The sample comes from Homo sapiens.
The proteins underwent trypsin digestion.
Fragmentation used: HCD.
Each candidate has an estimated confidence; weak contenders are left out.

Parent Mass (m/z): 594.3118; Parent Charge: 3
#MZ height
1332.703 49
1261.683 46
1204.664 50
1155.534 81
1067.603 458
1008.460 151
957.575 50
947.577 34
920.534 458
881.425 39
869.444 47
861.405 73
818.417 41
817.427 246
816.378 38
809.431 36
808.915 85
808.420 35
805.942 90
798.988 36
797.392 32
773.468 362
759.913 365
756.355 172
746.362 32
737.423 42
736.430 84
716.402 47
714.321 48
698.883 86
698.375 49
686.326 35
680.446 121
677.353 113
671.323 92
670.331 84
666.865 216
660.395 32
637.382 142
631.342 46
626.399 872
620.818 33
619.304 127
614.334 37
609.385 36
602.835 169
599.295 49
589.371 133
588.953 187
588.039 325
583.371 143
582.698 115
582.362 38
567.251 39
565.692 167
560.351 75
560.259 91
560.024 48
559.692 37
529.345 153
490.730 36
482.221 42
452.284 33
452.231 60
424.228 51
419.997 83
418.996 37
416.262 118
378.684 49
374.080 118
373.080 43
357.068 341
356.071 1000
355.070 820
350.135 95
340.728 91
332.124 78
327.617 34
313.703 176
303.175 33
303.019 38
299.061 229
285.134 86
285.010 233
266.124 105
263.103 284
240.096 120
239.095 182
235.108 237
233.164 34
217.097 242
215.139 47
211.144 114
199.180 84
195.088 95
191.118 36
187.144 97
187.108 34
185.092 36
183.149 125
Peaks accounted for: {"y2": 303.175, "y3": 416.262, "y4": 529.345, "y5": 626.399, "y5++": 313.703, "y6": 773.468, "y7": 920.534, "y8": 1067.603, "y9": 1204.664, "y9++": 602.835, "y10": 1261.683, "y10++": 631.342, "y11++": 666.865, "y12++": 716.402, "y13++": 759.913, "y14++": 817.427, "b2": 263.103, "b3": 350.135, "b7": 714.321, "b9": 1008.460, "b10": 1155.534, "y14-H2O++": 808.420, "y14-NH3++": 808.915, "b3-H2O": 332.124, "a2": 235.108, "a7": 686.326, "internal-AGH": 266.124, "internal-PLLQ": 452.284}
Candidates:
#1 FN(deam)SVAGHFFFPLLQR (high)
Chemical formula: C87H121N21O20 | Mass error: +2.2 ppm | Intensity explained: 39% | Cleavages seen: 13 of 14 | Source protein: Telomere length regulation protein TEL2 homolog (TELO2, Q9Y4R8) | Location: 692-706 | Residues whose order the peaks leave open: Q14-R15